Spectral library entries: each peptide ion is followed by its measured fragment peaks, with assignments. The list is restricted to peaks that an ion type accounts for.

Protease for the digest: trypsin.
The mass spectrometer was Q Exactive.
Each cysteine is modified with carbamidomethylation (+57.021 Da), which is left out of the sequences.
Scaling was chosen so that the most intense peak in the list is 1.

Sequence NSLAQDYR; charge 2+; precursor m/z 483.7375
101.0718 0.03 imm Q
112.0876 0.04 imm R-NH3
136.0764 0.17 imm Y
157.1336 0.09 internal LA-CO
173.1288 0.13 internal SL-CO
174.0879 0.19 a2
175.1196 0.22 y1
183.1132 0.05 internal SL-H2O
184.0723 0.07 b2-H2O
185.0562 0.03 b2-NH3
185.1291 0.05 internal LA
201.1238 0.04 internal SL
202.0825 0.15 b2
297.1558 0.03 b3-H2O
298.1406 0.06 b3-NH3
315.1295 0.03 internal AQD
315.1658 0.14 b3
321.1557 0.08 y2-NH3
338.1827 1.00 y2
368.1890 0.05 b4-H2O
564.2424 0.02 y4-NH3
581.2673 0.14 y4
652.3058 0.49 y5
765.3909 0.20 y6
Confidence: 99%

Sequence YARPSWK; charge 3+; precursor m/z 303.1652
129.1029 0.21 y1-H2O
130.0869 0.22 y1-NH3
136.0760 1.00 imm Y
147.1130 0.14 y1
157.0977 0.02 internal PS-CO
159.0924 0.27 imm W
185.0910 0.03 internal PS
207.1137 0.02 a2
228.1462 0.12 internal AR
235.1071 0.02 b2
246.1255 0.02 internal SW-CO
274.1196 0.01 internal SW
333.1931 0.04 y2
412.2317 0.15 internal ARPS
420.2264 0.02 y3
517.2773 0.04 y4
744.4170 0.23 y6
Confidence: 99%

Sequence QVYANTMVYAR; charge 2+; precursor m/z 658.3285
101.0699 0.21 a1
112.0874 0.02 imm R-NH3
136.0758 1.00 imm Y
175.1195 0.21 y1
186.0869 0.06 internal AN
200.1398 0.56 a2
207.1129 0.07 internal YA-CO
210.1239 0.22 b2-H2O
211.1081 0.03 b2-NH3
216.0975 0.06 internal NT
228.1344 0.16 b2
235.1081 0.07 internal YA
235.1439 0.03 internal VY-CO
246.1556 0.04 y2
263.1396 0.03 internal VY
287.1349 0.02 internal ANT
374.1726 0.10 b3-NH3
392.1909 0.07 y3-NH3
409.2203 0.11 y3
450.1978 0.03 internal YANT
508.2884 0.14 y4
639.3305 0.14 y5
740.3796 0.15 y6
837.3925 0.09 y7-NH3
854.4212 0.31 y7
908.4229 0.10 y8-NH3
925.4545 0.39 y8
1071.4976 0.04 y9-NH3
1088.5223 0.78 y9
Confidence: 99%

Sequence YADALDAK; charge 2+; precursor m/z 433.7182
129.1028 0.15 y1-H2O
130.0866 0.08 y1-NH3
136.0763 1.00 imm Y
147.1131 0.14 y1
157.1343 0.02 internal AL-CO
159.0768 0.04 internal AD-CO
185.1282 0.02 internal AL
187.0716 0.09 internal AD
200.1397 0.02 y2-H2O
201.1236 0.02 y2-NH3
207.1132 0.21 a2
218.1501 0.18 y2
229.1188 0.03 internal LD
235.1080 0.03 b2
258.1091 0.06 internal ADA
300.1564 0.07 internal DAL
315.1683 0.01 y3-H2O
333.1772 0.10 y3
350.1348 0.02 b3
371.1950 0.01 internal ADAL
415.1830 0.04 internal DALD
446.2621 0.03 y4
517.2997 0.05 y5
632.3262 0.07 y6
703.3613 0.06 y7
Confidence: 99%

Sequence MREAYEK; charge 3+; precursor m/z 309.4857
102.0556 0.25 imm E
104.0535 0.24 imm M
112.0876 0.08 imm R-NH3
129.1026 0.66 y1-H2O
130.0867 0.38 y1-NH3
136.0761 1.00 imm Y
147.1129 0.30 y1
209.0996 0.03 b3(2+)
258.1452 0.34 y2-H2O
265.1189 0.11 internal YE-CO
271.1234 0.31 b2-NH3
276.1555 0.08 y2
286.1494 0.04 internal RE
288.1496 0.20 b2
293.1129 0.04 internal YE
339.1795 0.05 internal REA-H2O
357.1892 0.09 internal REA
389.1972 0.16 a3
398.2037 0.03 y6(2+)
417.1933 0.22 b3
439.2189 0.10 y3
460.2348 0.11 a4
470.2156 0.02 b4-H2O
488.2299 0.10 b4
520.2505 0.06 internal REAY
Confidence: 99%